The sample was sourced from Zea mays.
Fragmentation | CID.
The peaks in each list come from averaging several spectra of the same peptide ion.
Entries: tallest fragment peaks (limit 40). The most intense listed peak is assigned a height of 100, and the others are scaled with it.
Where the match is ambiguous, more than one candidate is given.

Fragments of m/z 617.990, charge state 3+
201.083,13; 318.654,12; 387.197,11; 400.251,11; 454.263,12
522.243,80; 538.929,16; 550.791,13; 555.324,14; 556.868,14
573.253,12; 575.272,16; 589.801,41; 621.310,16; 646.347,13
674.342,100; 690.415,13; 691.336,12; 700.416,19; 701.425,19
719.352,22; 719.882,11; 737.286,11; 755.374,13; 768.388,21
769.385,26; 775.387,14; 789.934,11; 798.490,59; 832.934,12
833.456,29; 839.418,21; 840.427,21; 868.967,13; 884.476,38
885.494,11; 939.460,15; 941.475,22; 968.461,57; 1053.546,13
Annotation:
- y4, 522.24
- y5 +V, 621.31
- y6 +F, 768.39
- y7 +A, 839.42
- y8 +E, 968.46
- y10++ +PI, 589.80
- b5, 575.27
- b6 +V, 674.34
- b8 +PI, 884.48
- a6, 646.35
- EA internal, 201.08
- y7 isotope, 840.43
- b8 isotope, 885.49
Peptide call: LKDSMVPIEAFVPYDK
Certainty: 0.90
Other contenders: none
Formula: C86H134N18O25S
Calculated mass: 1850.9488 Da
Intensity explained: 50%